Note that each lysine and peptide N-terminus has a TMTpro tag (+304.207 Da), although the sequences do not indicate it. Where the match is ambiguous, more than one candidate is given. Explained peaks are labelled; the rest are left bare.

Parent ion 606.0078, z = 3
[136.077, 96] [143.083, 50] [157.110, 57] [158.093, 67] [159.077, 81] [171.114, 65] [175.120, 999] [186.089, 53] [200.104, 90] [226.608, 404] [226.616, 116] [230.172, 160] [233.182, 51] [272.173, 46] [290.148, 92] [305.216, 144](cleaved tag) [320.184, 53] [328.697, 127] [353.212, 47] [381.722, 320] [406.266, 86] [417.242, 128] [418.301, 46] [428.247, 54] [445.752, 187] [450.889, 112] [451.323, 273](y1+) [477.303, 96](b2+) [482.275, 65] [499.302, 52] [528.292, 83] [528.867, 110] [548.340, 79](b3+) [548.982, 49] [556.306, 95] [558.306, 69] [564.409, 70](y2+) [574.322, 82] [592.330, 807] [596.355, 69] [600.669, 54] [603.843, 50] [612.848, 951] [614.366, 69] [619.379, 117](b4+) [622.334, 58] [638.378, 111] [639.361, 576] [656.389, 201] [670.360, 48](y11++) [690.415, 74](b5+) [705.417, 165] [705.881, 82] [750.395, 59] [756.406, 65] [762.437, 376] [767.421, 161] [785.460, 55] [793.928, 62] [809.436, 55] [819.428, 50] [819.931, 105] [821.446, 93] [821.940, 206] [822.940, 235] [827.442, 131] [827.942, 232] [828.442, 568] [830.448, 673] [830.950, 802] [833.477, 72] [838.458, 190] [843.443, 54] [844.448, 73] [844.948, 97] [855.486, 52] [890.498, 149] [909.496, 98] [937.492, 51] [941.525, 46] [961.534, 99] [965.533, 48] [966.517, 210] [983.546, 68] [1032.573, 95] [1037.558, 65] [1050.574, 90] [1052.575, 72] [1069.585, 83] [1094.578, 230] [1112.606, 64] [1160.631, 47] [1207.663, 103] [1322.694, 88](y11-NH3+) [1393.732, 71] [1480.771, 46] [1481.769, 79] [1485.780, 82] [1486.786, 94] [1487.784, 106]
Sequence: ATAAAESSDGSIK
Match confidence: very likely, 90%
Could also be: nothing close
Mods: only the fixed ones; Mass error: +8.0 ppm; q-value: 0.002; Protein: Kalirin (Kalrn, A2CG49); Residues: 2358-2370; Taxon: Mus musculus; Neutral mass: 1815.002 Da

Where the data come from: Derived from Mus musculus. Recorded for this sample: run type: fraction series; material: neocortex; fraction: basic pH fraction 54. Enzyme used for proteolysis: trypsin. Run on Orbitrap Exploris 480, fragmented with HCD.